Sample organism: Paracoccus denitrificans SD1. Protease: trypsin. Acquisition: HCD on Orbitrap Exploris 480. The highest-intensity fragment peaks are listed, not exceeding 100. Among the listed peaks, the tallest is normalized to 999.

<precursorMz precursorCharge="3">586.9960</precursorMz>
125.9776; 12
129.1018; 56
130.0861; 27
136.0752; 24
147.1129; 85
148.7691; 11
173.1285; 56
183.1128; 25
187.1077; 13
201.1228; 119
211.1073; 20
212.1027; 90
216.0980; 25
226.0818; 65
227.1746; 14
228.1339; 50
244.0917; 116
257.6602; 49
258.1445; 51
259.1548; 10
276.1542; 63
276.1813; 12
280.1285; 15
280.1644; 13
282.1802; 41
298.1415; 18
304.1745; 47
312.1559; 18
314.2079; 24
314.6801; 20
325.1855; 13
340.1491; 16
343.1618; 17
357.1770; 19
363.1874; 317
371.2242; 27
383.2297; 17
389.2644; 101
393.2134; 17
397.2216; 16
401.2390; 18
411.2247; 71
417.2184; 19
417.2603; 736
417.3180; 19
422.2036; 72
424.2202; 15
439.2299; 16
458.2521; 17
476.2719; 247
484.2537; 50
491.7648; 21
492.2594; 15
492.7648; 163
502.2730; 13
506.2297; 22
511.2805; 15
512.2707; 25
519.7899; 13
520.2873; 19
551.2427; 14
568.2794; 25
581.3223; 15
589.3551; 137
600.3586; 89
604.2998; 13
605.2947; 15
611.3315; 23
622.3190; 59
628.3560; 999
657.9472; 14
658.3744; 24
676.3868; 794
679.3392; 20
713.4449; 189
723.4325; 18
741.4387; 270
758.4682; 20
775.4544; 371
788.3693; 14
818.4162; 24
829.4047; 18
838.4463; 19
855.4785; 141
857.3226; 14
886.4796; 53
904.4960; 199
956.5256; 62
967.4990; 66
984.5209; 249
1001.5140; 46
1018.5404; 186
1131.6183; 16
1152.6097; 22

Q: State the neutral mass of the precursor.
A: The m/z less the proton mass (1.00728), all multiplied by 3, is 1757.966 Da.

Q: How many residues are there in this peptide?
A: A total of 15 residues.

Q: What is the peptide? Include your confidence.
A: RFLPNLNEVSLLSEK (confidence 0.99)

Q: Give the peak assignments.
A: 147.1129 = y(1), 276.1542 = y(2), 363.1874 = y(3), 476.2719 = y(4), 589.3551 = y(5), 676.3868 = y(6), 775.4544 = y(7), 904.4960 = y(8), 1018.5404 = y(9), 1131.6183 = y(10), 304.1745 = b(2), 417.2603 = b(3), 257.6602 = b(4)++, 628.3560 = b(5), 314.6801 = b(5)++, 741.4387 = b(6), 371.2242 = b(6)++, 855.4785 = b(7), 984.5209 = b(8), 492.7648 = b(8)++, 129.1018 = y(1)-H2O, 130.0861 = y(1)-NH3, 258.1445 = y(2)-H2O, 658.3744 = y(6)-H2O, 886.4796 = y(8)-H2O, 1001.5140 = y(9)-NH3, 611.3315 = b(5)-NH3, 723.4325 = b(6)-H2O, 838.4463 = b(7)-NH3, 967.4990 = b(8)-NH3, 484.2537 = b(8)-NH3++, 1152.6097 = b(10)-H2O, 276.1813 = a(2), 389.2644 = a(3), 600.3586 = a(5), 713.4449 = a(6), 956.5256 = a(8), 581.3223 = p-NH3+++, 173.1285 = internal-SL-CO, 183.1128 = internal-SL-H2O, 187.1077 = internal-VS, 201.1228 = internal-SL, 212.1027 = internal-PN, 216.0980 = internal-NE-CO, 226.0818 = internal-NE-H2O, 227.1746 = internal-LL, 228.1339 = internal-NL, 244.0917 = internal-NE, 314.2079 = internal-SLL, 325.1855 = internal-LPN, 343.1618 = internal-NEV, 357.1770 = internal-LNE, 401.2390 = internal-SLLS, 439.2299 = internal-PNLN